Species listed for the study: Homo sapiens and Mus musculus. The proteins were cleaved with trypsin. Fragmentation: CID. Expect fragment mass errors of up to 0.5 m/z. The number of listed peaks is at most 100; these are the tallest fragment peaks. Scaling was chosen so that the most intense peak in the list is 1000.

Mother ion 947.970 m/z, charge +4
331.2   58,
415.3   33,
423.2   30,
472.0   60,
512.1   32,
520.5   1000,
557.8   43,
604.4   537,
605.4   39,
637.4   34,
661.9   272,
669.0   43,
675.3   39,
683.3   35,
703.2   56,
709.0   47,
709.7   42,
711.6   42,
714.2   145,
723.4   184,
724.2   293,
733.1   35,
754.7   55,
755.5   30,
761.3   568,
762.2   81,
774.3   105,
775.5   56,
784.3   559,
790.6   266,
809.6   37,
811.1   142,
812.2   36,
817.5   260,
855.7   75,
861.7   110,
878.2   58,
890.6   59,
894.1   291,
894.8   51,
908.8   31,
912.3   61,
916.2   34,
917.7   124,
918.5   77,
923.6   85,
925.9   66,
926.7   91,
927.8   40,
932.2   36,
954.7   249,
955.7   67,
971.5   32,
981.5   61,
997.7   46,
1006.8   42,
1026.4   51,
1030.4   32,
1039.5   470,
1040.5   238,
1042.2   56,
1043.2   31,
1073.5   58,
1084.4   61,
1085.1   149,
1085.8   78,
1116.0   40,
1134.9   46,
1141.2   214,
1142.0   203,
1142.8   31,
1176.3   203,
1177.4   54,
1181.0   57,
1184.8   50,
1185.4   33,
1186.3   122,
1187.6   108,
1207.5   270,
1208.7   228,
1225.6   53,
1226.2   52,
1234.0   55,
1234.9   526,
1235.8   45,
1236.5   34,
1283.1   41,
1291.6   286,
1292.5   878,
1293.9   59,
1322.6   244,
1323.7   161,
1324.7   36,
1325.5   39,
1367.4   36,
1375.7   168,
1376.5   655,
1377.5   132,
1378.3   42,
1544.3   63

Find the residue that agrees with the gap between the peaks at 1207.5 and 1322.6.
They sit 115.1 apart, and that matches aspartate (D) (residue mass 115.0).

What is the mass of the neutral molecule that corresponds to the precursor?
M = (m/z − 1.00728) × 4 = 3787.851 Da.

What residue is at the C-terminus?
Residue: arginine (R).

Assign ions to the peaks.
y3	331.2
y6	703.2
y7	774.3
y10	1039.5
y10²⁺	520.5
y12	1207.5
y12²⁺	604.4
y13	1322.6
y13²⁺	661.9
b10²⁺	724.2
b15²⁺	954.7
b17²⁺	1084.4
b18²⁺	1141.2
b19²⁺	1184.8
b21²⁺	1291.6
b23²⁺	1375.7
y7+i	775.5
y10+i	1040.5
y12+i	1208.7
y13+i	1323.7

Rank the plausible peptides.
(+229.16)-LEWLQQHPGEATC(+57.02)AGPYLSVDPAPPAAEQDVGR (99%)

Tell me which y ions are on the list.
y3, y6, y7, y10, y12 and y13.

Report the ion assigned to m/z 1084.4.
m/z 1084.4 is b17²⁺: the first 17 residues (LEWLQQHPGEATCAGPY), charge 2+.